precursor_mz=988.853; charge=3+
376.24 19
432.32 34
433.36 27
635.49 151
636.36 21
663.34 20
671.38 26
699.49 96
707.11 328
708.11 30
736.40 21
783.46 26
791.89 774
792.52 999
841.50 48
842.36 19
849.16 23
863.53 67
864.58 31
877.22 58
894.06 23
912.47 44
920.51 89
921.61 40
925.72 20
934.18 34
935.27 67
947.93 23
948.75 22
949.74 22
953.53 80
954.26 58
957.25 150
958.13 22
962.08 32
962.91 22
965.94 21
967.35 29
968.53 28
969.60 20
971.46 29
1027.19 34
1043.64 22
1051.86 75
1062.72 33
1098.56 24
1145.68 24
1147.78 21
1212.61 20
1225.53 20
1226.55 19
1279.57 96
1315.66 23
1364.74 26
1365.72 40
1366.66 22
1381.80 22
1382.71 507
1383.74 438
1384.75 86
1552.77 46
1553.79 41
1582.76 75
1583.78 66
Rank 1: [TMT6plex]-GDIGVGIAGENGLP[Oxidation]GPP[Oxidation]GPQGPP[Oxidation]GYGK[TMT6plex]
Confidence in the match: moderate
Not ruled out: none
Observed mass: 2963.537 Da
Fragment ions: {"376.24": "y(1)", "432.32": "y(6)(2+)", "635.49": "b(12)(2+)", "671.38": "b(5)", "707.11": "y(12)(2+)", "791.89": "y(14)(2+)", "841.50": "b(7)", "842.36": "b(7) iso1", "863.53": "y(6)", "864.58": "y(6) iso1", "912.47": "b(8)", "920.51": "y(7)", "921.61": "y(7) iso1", "934.18": "y(17)(2+)", "1027.19": "y(19)(2+)", "1062.72": "y(20)(2+)", "1098.56": "b(10)", "1145.68": "y(9)", "1212.61": "b(11)", "1315.66": "y(11)", "1364.74": "b(13)-H2O", "1365.72": "b(13)-NH3", "1366.66": "b(13)-NH3 iso1", "1382.71": "b(13)", "1383.74": "b(13) iso1", "1552.77": "b(15)", "1553.79": "b(15) iso1", "1582.76": "y(14)", "1583.78": "y(14) iso1"}

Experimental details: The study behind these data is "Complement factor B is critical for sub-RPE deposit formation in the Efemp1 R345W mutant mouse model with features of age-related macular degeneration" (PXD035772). The sample originates from Mus musculus. Proteins were cut into peptides with trypsin. Recorded with CID fragmentation (instrument: Orbitrap Fusion Lumos). Fragments were measured at unit resolution, so match them within 0.5 m/z.